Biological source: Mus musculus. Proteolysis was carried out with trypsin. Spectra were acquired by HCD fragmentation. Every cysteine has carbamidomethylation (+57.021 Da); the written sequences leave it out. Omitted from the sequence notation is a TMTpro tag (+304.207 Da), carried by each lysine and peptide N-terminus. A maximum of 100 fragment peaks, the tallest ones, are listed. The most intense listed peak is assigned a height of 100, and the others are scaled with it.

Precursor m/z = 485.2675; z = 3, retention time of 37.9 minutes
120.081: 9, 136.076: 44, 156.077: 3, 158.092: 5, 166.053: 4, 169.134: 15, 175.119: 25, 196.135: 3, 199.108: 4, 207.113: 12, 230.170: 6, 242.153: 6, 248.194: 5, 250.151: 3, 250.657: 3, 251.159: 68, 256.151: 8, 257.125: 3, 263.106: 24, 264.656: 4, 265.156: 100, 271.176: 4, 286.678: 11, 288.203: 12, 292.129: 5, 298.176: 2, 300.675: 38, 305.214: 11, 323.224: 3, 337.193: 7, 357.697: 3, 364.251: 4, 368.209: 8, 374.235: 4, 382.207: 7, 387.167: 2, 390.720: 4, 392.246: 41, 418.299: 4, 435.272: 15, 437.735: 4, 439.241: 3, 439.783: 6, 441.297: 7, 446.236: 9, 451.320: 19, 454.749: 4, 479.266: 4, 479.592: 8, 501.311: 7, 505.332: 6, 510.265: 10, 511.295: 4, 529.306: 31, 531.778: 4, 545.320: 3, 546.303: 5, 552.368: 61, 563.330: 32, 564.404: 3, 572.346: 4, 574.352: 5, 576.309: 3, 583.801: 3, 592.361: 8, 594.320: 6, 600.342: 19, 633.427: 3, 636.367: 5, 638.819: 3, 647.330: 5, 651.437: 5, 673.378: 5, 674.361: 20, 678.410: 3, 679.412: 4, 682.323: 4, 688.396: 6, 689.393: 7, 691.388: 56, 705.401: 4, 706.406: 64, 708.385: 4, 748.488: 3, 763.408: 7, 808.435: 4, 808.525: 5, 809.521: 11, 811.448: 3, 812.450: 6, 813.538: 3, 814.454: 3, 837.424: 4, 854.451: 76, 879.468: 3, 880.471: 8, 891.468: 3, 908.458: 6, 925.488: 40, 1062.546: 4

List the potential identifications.
SHAYQQFLR
Assignment confidence: 99%

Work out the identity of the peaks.
b2++	265.16
y6+	854.45
y5+	691.39
Imm-Y	136.08
b1+	392.25
y7+	925.49
b3++	300.68
y4+	563.33
b2+	529.31
y1+	175.12
y5-NH3+	674.36
b3+	600.34
y3+	435.27
y2+	288.20
whole tag	305.21
b6++	510.27
Imm-F	120.08
b5++	446.24
b2-H2O++	256.15
precursor-NH3+++	479.59
b4++	382.21
a2+	501.31
b4+	763.41
y7-NH3+	908.46
y4-NH3+	546.30
internal YQ	292.13
y1-NH3+	158.09
y6-NH3+	837.42
precursor-H2O+++	479.27
y2-NH3+	271.18
y8+	1062.55
b2-H2O+	511.30
a3+	572.35
a1+	364.25
y8++	531.78
y4-H2O+	545.32
b7++	583.80
internal QQ	257.13
b5+	891.47